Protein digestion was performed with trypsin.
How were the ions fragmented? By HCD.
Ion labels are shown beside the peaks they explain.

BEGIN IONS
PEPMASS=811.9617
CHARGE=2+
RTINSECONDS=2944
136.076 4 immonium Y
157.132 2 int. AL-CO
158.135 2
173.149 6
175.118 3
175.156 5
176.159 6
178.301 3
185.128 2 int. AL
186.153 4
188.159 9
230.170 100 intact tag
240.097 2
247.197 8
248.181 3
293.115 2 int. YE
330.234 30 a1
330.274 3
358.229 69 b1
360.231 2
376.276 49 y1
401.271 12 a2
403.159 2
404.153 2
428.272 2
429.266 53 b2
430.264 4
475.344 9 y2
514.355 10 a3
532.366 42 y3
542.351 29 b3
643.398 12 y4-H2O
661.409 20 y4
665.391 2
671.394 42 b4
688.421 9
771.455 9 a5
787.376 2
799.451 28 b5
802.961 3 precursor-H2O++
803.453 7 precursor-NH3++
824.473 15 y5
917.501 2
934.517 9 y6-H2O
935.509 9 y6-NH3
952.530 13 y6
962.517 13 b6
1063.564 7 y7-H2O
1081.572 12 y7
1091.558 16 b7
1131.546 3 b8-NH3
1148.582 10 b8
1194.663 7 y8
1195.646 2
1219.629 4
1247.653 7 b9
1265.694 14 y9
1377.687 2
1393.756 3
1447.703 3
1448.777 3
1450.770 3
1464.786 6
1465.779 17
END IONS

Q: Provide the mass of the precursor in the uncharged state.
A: Applying (m/z − 1.00728) × 2 yields 1621.909 Da.

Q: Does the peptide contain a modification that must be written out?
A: Yes, this peptide carries a TMT 6/10/11-plex tag on the N-terminus and a TMT 6/10/11-plex tag on K10.

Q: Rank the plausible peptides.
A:
* (tmt)-QALEQYEGVK(tmt) (very strong)

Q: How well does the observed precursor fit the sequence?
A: The calculated m/z equals 811.9613; accordingly, the error equals +0.4 ppm.